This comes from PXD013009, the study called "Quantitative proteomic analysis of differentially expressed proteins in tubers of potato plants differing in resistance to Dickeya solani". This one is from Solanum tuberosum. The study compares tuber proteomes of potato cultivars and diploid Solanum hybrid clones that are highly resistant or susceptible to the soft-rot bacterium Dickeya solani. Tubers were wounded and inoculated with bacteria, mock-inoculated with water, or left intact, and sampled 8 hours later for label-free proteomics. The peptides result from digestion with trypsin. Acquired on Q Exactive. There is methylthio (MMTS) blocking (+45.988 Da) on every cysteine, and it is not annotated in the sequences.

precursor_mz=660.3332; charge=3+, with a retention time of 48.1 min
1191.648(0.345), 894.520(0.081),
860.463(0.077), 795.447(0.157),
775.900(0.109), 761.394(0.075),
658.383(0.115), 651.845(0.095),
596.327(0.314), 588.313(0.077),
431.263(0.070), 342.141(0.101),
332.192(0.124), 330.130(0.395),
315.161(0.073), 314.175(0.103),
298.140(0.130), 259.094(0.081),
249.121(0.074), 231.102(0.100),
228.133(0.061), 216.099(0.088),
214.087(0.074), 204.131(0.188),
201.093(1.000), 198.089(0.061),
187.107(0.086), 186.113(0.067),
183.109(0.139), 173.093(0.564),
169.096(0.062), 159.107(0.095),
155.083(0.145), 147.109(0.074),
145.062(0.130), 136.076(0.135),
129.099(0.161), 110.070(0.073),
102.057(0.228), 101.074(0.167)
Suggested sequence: AEEVSGSQPAEVHNLVQGK
Estimated confidence: very high
Next best: -
Modifications: none
Elemental formula: C83H135N25O31
Mass error: +1.1 ppm
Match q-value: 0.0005
Observed mass: 1977.978 Da
Residues the ladder does not order: A1-E3, S5-Q8, P9-E11, N14-L15, G18-K19
Fragment matches: imm. H 110.070, internal-SG 145.062, internal-PA 169.096, a2 173.093, y2-NH3 187.107, internal-SQ-H2O 198.089, y2 204.131, internal-SQ 216.099, internal-NL 228.133, internal-EE 259.094, internal-PAE 298.140, y3-NH3 315.161, b3 330.130, y3 332.192, y4 431.263, y11^2 596.327, y12-NH3^2 651.845, y6 658.383, y15^2 775.900, y7 795.447, y8 894.520, y11 1191.648